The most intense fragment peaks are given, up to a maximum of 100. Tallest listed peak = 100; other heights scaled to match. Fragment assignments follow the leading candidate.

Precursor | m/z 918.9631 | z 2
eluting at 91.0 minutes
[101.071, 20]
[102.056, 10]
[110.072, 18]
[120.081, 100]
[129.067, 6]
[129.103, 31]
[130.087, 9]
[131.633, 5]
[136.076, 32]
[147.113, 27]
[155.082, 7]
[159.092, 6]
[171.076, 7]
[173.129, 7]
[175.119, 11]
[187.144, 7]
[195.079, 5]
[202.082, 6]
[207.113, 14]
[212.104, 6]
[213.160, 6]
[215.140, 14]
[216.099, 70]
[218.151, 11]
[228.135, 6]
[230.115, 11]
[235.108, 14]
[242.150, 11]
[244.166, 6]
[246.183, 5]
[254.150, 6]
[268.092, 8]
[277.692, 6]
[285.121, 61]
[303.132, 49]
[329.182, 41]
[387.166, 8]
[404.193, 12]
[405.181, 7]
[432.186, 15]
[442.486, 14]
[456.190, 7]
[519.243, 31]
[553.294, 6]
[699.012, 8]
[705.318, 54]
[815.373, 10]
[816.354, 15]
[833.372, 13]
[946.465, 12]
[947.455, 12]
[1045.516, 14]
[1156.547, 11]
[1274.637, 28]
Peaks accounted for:
- 120.081: imm. F
- 216.099: b2
- 285.121: b3-18
- 705.318: y6
- 303.132: b3
- 329.182: y3-18
- 519.243: y5
- 129.103: y1-18
- 1274.637: y11
- 147.113: y1
- 101.071: imm. Q
- 432.186: b4-18
- 816.354: y7-17
- 215.140: int. LT
- 1045.516: y9
- 235.108: int. SF
- 207.113: int. SF-28
- 833.372: y7
- 946.465: y8
- 1156.547: y10-17
- 230.115: int. TQ
- 218.151: y2
- 242.150: int. IQ
- 102.056: imm. E
- 815.373: y7-18
- 130.087: y1-17
- 187.144: int. LT-28
- 159.092: imm. W
- 212.104: int. TQ-18
- 228.135: int. QV
- 202.082: int. NS
- 213.160: int. VI
Proposed peptides: {"TNSFLTQVIQWGDEAK": "firm"}
Calculated monoisotopic mass: 1835.9054 Da | Precursor error: +3.4 ppm | Precursor neutral mass: 1835.912 Da | Stretches of unproven order: T1-N2, F4-L5, T6-Q7, G12-E14

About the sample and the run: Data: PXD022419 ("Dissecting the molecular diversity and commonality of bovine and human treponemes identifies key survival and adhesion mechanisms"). Proteins were digested with trypsin. MS used: Q Exactive.